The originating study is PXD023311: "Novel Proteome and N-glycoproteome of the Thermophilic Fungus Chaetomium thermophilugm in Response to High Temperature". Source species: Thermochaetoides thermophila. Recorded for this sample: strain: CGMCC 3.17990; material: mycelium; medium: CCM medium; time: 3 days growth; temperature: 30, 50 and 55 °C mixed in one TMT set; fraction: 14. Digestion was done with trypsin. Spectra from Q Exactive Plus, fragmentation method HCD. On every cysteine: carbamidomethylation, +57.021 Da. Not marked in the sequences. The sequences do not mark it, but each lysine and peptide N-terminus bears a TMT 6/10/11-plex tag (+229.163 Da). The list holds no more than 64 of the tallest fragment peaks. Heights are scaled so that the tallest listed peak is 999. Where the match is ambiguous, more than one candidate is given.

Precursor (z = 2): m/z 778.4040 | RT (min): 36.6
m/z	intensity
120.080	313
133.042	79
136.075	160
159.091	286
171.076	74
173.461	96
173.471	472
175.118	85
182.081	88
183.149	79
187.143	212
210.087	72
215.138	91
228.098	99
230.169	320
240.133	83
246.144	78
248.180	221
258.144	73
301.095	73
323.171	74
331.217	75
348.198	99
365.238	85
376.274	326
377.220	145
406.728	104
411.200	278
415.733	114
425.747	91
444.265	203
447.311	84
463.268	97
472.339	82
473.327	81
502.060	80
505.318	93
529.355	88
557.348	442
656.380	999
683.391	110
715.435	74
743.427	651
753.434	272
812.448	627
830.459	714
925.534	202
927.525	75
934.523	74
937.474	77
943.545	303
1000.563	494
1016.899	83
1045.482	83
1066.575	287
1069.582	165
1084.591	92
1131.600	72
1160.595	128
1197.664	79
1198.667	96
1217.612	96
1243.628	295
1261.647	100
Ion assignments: y1+ +Y at 182.08, b2+ +VD at 444.27, b3+ +I at 557.35, b4+ +W at 743.43, b5+ +S at 830.46, b6+ +L at 943.55, b7+ +G at 1000.56, b8+ +C at 1160.60, b9+ +T at 1261.65, b5-H2O+ at 812.45, b6-H2O+ at 925.53, b9-H2O+ at 1243.63, a3+ at 529.36, a4+ at 715.44, internal TL-CO at 187.14, internal TL at 215.14, internal SLG-H2O at 240.13, internal SLG at 258.14, immonium C(cam) at 133.04, immonium Y at 136.08, immonium W at 159.09, tag ion at 230.17
Candidates: {"VDIWSLGCTLY": 0.99}
Formula: C69[13C]4H111N14[15N]O20S
Calculated mass: 1554.7955 Da
Explained intensity: 48%
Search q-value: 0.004
Protein match: non-specific serine/threonine protein kinase (CTHT_0053150, G0SDV7)
Organism: Chaetomium thermophilum
Neutral mass: 1554.793 Da
Peptide ends: one end was not made by the enzyme
Order not shown by the fragments: V1-D2